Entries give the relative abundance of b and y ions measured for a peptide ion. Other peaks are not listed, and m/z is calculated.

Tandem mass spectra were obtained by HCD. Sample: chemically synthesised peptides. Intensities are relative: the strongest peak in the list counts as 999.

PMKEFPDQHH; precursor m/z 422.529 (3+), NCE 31
156.077 999 y1
229.101 90 b2
243.623 20 b4^2
293.136 100 y2
317.141 270 y5^2
357.195 90 b3
421.194 70 y3
423.197 80 b7^2
486.238 130 b4
519.244 60 y8^2
536.221 210 y4
584.764 40 y9^2
633.274 370 y5
780.342 70 y6
909.385 50 y7
973.445 20 b8

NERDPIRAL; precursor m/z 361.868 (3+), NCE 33
132.102 60 y1
203.139 40 y2
258.114 20 b4^2
285.192 100 y5^2
359.240 999 y3
400.194 30 b3
420.756 140 y7^2
441.233 20 b7^2
472.324 470 y4
485.277 160 y8^2
515.221 110 b4
569.377 549 y5
612.274 30 b5
684.404 40 y6

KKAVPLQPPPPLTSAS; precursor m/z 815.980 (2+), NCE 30
106.050 20 y1
177.087 90 y2
257.197 140 b2
264.119 40 y3
328.234 40 b3
365.167 80 y4
427.303 549 b4
431.779 30 b8^2
480.305 100 b9^2
524.355 70 b5
528.832 230 b10^2
575.304 100 y6
577.358 170 b11^2
633.900 180 b12^2
637.440 70 b6
672.356 420 y7
684.424 150 b13^2
727.940 130 b14^2
763.459 170 b15^2
765.498 889 b7
769.409 280 y8
862.551 110 b8
866.462 999 y9
959.604 100 b9
1056.656 70 b10
1204.657 80 y12
1266.793 140 b12
1367.841 40 b13

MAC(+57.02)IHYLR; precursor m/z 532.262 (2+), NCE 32
175.119 354 y1
203.085 166 b2
288.203 187 y2
294.666 146 y4^2
351.208 83 y5^2
363.116 479 b3
431.224 520 y6^2
451.266 395 y3
466.742 520 y7^2
476.200 42 b4
588.325 999 y4
613.258 42 b5
701.409 458 y5
776.322 21 b6
861.440 645 y6
932.477 375 y7

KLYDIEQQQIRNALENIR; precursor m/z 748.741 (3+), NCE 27
175.119 57 y1
242.186 113 b2
402.246 38 y3
405.250 57 b3
520.277 75 b4
613.852 38 y10^2
633.361 38 b5
677.881 57 y11^2
741.910 151 y12^2
762.403 19 b6
806.432 245 y13^2
857.468 19 b14^2
862.974 339 y14^2
920.487 358 y15^2
921.989 19 b15^2
1002.019 999 y16^2
1058.561 509 y17^2

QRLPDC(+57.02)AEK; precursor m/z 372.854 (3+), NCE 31
143.087 67 b2^2
147.113 977 y1
254.115 67 y4^2
276.155 555 y2
285.167 955 b2
305.669 111 b5^2
347.193 666 y3
360.155 155 y6^2
398.251 777 b3
494.748 178 y8^2
507.223 999 y4
610.331 577 b5
622.250 599 y5
719.303 333 y6

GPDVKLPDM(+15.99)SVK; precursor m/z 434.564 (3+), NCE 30
147.113 190 y1
155.081 260 b2
246.181 40 y2
270.108 220 b3
305.682 10 b6^2
333.213 40 y3
346.668 280 y6^2
369.177 70 b4
403.210 30 y7^2
467.257 220 y8^2
480.249 150 y4
497.272 30 b5
516.792 160 y9^2
574.305 360 y10^2
595.276 140 y5
610.356 70 b6
692.328 999 y6
805.412 360 y7
933.507 90 y8

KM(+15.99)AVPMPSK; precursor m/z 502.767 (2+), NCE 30
147.113 310 y1
234.145 250 y2
272.152 70 b5^2
276.138 150 b2
331.198 999 y3
347.175 20 b3
438.720 20 y8^2
446.243 260 b4
462.238 200 y4
543.296 20 b5
559.291 679 y5
658.359 509 y6
674.336 509 b6
729.396 400 y7
771.389 20 b7
858.421 70 b8
876.432 300 y8

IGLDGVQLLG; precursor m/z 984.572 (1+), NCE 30
171.113 70 b2
189.123 110 y2
284.197 80 b3
302.207 40 y3
399.224 340 b4
430.266 220 y4
456.245 140 b5
555.314 360 b6
586.356 20 y6
683.372 999 b7
796.456 729 b8
909.540 160 b9

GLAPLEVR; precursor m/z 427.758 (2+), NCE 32
171.113 529 b2
175.119 80 y1
242.150 60 b3
274.187 220 y2
307.187 729 y5^2
342.706 40 y6^2
399.248 20 y7^2
403.230 200 y3
516.314 360 y4
613.367 999 y5
684.404 370 y6

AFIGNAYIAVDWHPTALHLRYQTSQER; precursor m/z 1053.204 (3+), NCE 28
175.119 187 y1
219.113 312 b2
389.218 125 b4
519.252 62 y4
574.298 187 b6
737.362 125 b7
850.446 749 b8
918.977 375 y15^2
921.483 125 b9
1012.016 749 y16^2
1069.530 687 y17^2
1119.064 562 y18^2
1154.583 999 y19^2
1211.125 874 y20^2
1292.656 687 y21^2
1328.175 312 y22^2
1385.196 125 y23^2
1413.707 562 y24^2
1470.249 125 y25^2

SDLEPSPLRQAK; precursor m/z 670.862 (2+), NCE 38
147.113 50 y1
203.066 160 b2
218.150 10 y2
316.150 170 b3
346.208 10 y3
356.727 120 y6^2
400.243 40 y7^2
445.193 20 b4
448.769 140 y8^2
502.310 30 y4
513.291 10 y9^2
615.394 20 y5
712.446 230 y6
799.478 140 y7
896.531 999 y8
1025.574 70 y9

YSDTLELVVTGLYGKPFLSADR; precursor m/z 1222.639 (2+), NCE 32
175.119 150 y1
251.103 30 b2
361.183 50 y3
366.130 70 b3
448.215 140 y4
467.177 160 b4
561.299 80 y5
580.261 100 b5
708.367 30 y6
709.304 300 b6
712.880 30 y13^2
762.414 40 y14^2
805.420 789 y7
822.388 300 b7
868.491 90 y16^2
921.456 270 b8
933.012 130 y17^2
933.515 190 y8
989.554 40 y18^2
990.537 480 y9
1020.525 100 b9
1097.591 40 y20^2
1153.600 480 y10
1178.594 40 b11
1266.684 170 y11
1291.678 40 b12
1323.706 739 y12
1424.753 979 y13
1523.822 999 y14
1622.890 490 y15
1735.974 230 y16
1865.017 130 y17

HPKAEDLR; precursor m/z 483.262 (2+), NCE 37
175.119 270 y1
235.119 300 b2
288.203 999 y2
366.206 30 y6^2
403.230 20 y3
414.732 60 y7^2
603.310 300 y5
731.405 230 y6
828.457 440 y7